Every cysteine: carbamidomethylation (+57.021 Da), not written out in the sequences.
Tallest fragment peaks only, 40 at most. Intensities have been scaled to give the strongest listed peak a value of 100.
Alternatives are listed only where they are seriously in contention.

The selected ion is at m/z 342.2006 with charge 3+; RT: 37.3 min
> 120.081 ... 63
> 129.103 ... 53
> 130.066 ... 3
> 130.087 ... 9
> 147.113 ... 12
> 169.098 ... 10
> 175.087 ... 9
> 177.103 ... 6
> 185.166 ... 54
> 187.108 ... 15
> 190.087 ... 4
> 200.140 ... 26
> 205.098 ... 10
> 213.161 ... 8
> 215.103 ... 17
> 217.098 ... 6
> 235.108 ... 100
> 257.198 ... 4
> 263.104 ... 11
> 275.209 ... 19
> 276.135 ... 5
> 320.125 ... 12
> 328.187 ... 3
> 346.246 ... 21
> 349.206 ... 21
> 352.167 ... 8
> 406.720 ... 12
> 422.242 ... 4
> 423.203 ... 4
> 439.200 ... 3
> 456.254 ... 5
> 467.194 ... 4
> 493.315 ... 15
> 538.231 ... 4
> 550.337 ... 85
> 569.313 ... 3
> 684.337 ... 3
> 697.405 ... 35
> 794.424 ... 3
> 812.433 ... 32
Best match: LVDFGFAKK
Posterior probability: 99%
Formula: C50H77N11O12
Error: +4.5 ppm
Matched intensity: 93%
Residues the ladder does not order: none
Fragment matches:
> 120.081 ... 63 = F immonium
> 129.103 ... 53 = y1-18
> 130.066 ... 3 = unassigned
> 130.087 ... 9 = y1-17
> 147.113 ... 12 = y1
> 169.098 ... 10 = unassigned
> 175.087 ... 9 = unassigned
> 177.103 ... 6 = int FG-28
> 185.166 ... 54 = a2
> 187.108 ... 15 = int VD-28
> 190.087 ... 4 = unassigned
> 200.140 ... 26 = int AK
> 205.098 ... 10 = int FG
> 213.161 ... 8 = b2
> 215.103 ... 17 = int VD
> 217.098 ... 6 = unassigned
> 235.108 ... 100 = int DF-28
> 257.198 ... 4 = y2-18
> 263.104 ... 11 = int DF
> 275.209 ... 19 = y2
> 276.135 ... 5 = int GFA
> 320.125 ... 12 = int DFG
> 328.187 ... 3 = b3
> 346.246 ... 21 = y3
> 349.206 ... 21 = y6(2+)
> 352.167 ... 8 = int FGF
> 406.720 ... 12 = y7(2+)
> 422.242 ... 4 = unassigned
> 423.203 ... 4 = int FGFA
> 439.200 ... 3 = unassigned
> 456.254 ... 5 = y8(2+)
> 467.194 ... 4 = int DFGF
> 493.315 ... 15 = y4
> 538.231 ... 4 = unassigned
> 550.337 ... 85 = y5
> 569.313 ... 3 = unassigned
> 684.337 ... 3 = unassigned
> 697.405 ... 35 = y6
> 794.424 ... 3 = y7-18
> 812.433 ... 32 = y7

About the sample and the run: The analysed material came from Homo sapiens. Peptides were produced with trypsin as the protease. Which fragmentation method? HCD.